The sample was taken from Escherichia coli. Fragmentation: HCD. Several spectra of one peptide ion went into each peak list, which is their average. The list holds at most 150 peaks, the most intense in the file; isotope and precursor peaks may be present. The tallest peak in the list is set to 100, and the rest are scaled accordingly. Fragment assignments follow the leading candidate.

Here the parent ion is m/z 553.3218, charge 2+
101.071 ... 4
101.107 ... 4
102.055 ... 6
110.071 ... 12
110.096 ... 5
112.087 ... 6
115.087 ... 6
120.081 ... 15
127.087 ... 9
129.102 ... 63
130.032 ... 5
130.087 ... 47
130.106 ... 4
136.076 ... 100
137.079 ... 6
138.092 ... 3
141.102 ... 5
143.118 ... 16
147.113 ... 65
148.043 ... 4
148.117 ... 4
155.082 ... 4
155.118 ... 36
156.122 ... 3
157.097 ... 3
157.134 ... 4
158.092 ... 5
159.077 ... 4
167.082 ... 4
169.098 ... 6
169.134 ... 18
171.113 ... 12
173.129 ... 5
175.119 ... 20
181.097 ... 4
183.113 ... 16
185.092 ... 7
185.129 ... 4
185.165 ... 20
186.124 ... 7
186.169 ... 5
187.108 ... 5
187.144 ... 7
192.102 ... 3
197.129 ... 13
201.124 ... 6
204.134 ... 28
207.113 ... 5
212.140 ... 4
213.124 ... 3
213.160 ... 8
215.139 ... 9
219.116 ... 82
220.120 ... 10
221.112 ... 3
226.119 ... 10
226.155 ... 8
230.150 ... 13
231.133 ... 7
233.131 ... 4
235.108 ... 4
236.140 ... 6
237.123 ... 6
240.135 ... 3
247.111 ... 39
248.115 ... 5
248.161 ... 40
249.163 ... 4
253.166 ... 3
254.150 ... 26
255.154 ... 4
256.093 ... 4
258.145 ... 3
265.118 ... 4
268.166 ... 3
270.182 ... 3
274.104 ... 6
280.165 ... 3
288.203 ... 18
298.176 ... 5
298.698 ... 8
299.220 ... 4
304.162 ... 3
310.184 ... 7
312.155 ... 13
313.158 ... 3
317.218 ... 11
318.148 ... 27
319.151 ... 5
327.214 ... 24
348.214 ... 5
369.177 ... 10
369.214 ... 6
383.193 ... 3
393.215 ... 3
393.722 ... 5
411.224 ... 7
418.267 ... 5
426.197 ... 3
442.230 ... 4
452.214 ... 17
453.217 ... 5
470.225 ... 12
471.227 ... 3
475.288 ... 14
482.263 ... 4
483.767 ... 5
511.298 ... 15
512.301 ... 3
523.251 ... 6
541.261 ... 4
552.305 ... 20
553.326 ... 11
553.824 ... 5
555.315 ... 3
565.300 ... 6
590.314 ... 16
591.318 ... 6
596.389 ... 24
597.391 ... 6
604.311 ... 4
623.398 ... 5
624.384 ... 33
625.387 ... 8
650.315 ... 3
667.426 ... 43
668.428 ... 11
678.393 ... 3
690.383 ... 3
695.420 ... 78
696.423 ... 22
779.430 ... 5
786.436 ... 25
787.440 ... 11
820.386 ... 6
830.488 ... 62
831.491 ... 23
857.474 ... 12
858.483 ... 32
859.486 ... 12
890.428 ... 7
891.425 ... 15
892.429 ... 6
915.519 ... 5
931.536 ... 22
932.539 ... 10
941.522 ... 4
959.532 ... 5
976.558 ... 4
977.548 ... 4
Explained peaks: 147.113 [y1 +K]; 248.161 [y2 +T]; 411.224 [y3 +Y]; 482.263 [y4 +A]; 298.176 [y5²⁺ +I]; 779.430 [y7 +PS]; 171.113 [b2 +GL]; 327.214 [b3 +R]; 511.298 [b5 +PS]; 624.384 [b6 +I]; 695.420 [b7 +A]; 348.214 [b7²⁺]; 858.483 [b8 +Y]; 959.532 [b9 +T]; 129.102 [y1-H2O]; 130.087 [y1-NH3]; 230.150 [y2-H2O]; 231.133 [y2-NH3]; 393.215 [y3-H2O]; 310.184 [b3-NH3]; 678.393 [b7-NH3]; 941.522 [b9-H2O]; 143.118 [a2]; 299.220 [a3]; 596.389 [a6]; 667.426 [a7]; 830.488 [a8]; 931.536 [a9]; 553.326 [precursor²⁺]; 369.214 [PSIA internal]; 101.107 [immonium K]; 112.087 [immonium R-NH3]; 136.076 [immonium Y]; 130.106 [y1-H2O+i]; 137.079 [immonium Y+i]; 148.117 [y1+i]; 249.163 [y2+i]; 512.301 [b5+i]; 553.824 [precursor²⁺+i]; 597.391 [a6+i]; 625.387 [b6+i]; 668.428 [a7+i]; 696.423 [b7+i]; 831.491 [a8+i]; 859.486 [b8+i]; 932.539 [a9+i]
Call: GLRPSIAYTK, probability 0.99
Mods: none | Formula: C50H84N14O14 | Explained intensity: 49% | Taxon: Escherichia coli | Order not shown by the fragments: G1-L2, P4-S5